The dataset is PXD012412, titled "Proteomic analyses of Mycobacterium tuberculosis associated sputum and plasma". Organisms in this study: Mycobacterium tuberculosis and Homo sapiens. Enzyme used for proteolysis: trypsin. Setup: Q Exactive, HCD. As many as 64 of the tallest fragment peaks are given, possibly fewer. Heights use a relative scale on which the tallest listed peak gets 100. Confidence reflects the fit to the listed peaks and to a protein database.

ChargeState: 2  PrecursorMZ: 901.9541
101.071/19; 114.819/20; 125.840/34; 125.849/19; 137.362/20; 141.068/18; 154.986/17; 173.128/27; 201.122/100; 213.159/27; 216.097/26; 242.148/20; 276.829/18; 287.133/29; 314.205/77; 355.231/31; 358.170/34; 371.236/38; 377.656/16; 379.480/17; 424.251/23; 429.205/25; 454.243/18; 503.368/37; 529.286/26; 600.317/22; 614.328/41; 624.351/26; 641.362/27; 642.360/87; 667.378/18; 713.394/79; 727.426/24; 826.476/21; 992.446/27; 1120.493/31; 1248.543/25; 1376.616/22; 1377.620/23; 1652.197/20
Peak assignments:
- 371.236: y(3)
- 992.446: y(9)
- 1120.493: y(10)
- 1248.543: y(11)
- 1376.616: y(12)
- 201.122: b(2)
- 314.205: b(3)
- 173.128: a(2)
- 355.231: IIQ internal
- 101.071: Imm-Q
- 1377.620: y(12) isotope
Shortlist:
1. SLIIQQQGC[Propionamide]SSSEPVR	35%
Observed mass: 1801.894 Da